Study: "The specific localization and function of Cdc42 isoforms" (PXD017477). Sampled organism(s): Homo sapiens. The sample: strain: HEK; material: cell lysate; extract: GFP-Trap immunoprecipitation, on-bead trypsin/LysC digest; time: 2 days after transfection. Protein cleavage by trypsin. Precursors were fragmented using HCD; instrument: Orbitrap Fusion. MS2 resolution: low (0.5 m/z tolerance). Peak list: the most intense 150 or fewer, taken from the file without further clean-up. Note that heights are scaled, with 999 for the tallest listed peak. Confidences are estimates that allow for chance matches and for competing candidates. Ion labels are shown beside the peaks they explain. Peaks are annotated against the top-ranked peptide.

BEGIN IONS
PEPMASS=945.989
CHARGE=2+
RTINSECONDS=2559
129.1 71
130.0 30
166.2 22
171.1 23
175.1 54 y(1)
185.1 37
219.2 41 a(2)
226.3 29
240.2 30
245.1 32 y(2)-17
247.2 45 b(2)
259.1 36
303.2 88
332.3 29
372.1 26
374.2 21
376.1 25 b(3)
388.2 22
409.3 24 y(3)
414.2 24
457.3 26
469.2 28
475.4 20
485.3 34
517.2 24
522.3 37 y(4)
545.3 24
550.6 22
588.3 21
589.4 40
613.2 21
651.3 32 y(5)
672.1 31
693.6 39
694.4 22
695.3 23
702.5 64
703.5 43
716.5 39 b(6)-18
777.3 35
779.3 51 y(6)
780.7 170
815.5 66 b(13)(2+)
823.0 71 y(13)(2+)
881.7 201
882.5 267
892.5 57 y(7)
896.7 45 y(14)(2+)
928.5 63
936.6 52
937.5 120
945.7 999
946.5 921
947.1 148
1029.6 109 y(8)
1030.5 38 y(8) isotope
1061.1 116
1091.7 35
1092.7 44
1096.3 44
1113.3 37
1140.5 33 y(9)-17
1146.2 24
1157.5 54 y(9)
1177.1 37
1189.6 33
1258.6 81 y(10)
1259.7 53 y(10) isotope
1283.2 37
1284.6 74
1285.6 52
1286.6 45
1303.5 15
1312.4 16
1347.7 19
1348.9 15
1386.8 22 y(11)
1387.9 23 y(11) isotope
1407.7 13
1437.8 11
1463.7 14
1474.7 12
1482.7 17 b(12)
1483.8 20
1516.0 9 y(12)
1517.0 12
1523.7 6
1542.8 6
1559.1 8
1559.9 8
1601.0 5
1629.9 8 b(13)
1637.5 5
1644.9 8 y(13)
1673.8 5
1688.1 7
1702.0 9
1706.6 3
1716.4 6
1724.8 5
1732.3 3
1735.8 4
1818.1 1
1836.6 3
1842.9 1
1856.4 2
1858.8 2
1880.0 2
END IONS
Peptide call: VFEEKTQHLQELFSR
Confidence: very high
Mods: none
Elemental formula: C85H131N23O26
Theoretical neutral mass: 1889.9636 Da
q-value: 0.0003
Protein: Probable ATP-dependent RNA helicase DDX20 (DDX20, Q9UHI6)
Precursor neutral mass: 1889.963 Da